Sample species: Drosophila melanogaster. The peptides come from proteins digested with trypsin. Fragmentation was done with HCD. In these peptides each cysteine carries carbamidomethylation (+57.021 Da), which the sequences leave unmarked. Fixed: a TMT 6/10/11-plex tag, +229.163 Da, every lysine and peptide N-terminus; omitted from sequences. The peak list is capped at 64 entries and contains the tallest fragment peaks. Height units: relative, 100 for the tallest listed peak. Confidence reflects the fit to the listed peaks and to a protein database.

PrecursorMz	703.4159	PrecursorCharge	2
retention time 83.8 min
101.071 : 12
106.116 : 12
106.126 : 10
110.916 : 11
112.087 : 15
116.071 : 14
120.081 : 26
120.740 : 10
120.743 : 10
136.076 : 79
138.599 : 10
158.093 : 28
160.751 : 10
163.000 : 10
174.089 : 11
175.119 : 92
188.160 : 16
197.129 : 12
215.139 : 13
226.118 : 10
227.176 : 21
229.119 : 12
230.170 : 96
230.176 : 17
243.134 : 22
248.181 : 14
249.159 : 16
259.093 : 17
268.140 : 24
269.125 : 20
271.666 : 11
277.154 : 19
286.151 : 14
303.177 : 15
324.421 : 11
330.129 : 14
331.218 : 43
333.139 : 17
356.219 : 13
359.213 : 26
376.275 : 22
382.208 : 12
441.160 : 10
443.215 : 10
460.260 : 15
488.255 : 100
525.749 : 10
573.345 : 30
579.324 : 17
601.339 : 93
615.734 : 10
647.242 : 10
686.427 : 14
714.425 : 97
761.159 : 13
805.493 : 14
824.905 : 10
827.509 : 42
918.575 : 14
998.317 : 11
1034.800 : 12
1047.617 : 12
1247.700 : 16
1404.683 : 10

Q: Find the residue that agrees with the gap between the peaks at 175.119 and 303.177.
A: The spacing comes out at 128.058. That corresponds to glutamine (Q), residue mass 128.059.

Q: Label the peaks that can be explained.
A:
  175.119 y1
  303.177 y2
  579.324 y4
  805.493 y6
  918.575 y7
  1047.617 y8
  359.213 b1
  488.255 b2
  601.339 b3
  714.425 b4
  827.509 b5
  158.093 y1-NH3
  286.151 y2-NH3
  331.218 a1
  460.260 a2
  573.345 a3
  686.427 a4
  215.139 int EI-CO
  227.176 int II
  243.134 int EI
  249.159 int LY-CO
  277.154 int LY
  356.219 int EII
  101.071 immonium Q
  112.087 immonium R-NH3
  136.076 immonium Y
  230.170 tag ion

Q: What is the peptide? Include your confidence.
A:
#1 EEIILYLQR, 99%

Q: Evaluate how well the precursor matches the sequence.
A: Referenced to the computed m/z of 703.4163, the error is -0.5 ppm.